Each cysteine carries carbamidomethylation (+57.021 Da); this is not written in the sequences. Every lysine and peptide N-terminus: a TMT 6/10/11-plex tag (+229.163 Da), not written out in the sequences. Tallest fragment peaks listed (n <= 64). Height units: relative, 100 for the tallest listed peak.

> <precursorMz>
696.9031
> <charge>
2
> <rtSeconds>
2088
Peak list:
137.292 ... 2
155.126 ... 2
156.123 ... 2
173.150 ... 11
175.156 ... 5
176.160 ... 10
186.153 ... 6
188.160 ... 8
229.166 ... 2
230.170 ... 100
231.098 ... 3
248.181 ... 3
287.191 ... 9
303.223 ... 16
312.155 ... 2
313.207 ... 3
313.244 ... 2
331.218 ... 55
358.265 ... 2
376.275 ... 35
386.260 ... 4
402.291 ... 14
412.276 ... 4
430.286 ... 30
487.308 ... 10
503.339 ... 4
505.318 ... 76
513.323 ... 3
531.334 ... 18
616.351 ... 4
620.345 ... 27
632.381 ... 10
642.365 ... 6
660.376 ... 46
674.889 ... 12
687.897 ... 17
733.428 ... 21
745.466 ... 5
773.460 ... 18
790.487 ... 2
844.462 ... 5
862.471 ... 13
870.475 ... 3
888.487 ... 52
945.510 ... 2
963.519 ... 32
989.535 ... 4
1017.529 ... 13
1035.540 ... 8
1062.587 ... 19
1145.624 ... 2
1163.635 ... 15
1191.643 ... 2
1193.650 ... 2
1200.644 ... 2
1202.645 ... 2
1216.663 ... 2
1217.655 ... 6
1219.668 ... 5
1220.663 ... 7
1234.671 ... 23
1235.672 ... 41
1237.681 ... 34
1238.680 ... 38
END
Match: TVTEIDEK (confidence 0.99)
Mods: only the fixed ones
Chemical formula: C55[13C]8H107N11[15N]2O21
Monoisotopic mass: 1391.7914 Da
Matched intensity: 70%
Bonds covered: 7 of 7
Observed mass: 1391.792 Da
Stretches of unproven order: none
Annotated peaks:
- y1, 376.275
- y2, 505.318
- y3, 620.345
- y4, 733.428
- y5, 862.471
- y6, 963.519
- y7, 1062.587
- b1, 331.218
- b2, 430.286
- b3, 531.334
- b4, 660.376
- b5, 773.460
- b6, 888.487
- b7, 1017.529
- y1-H2O, 358.265
- y2-H2O, 487.308
- y5-H2O, 844.462
- y6-H2O, 945.510
- b2-H2O, 412.276
- b3-H2O, 513.323
- b4-H2O, 642.365
- b6-H2O, 870.475
- a1, 303.223
- a2, 402.291
- a3, 503.339
- a4, 632.381
- a5, 745.466
- a7, 989.535
- parent-H2O++, 687.897
- int. TE, 231.098
- intact tag, 230.170

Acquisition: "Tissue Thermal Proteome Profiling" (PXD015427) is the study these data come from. Sample origin: Rattus norvegicus. Cleavage enzyme: trypsin. Acquisition: HCD on Q Exactive.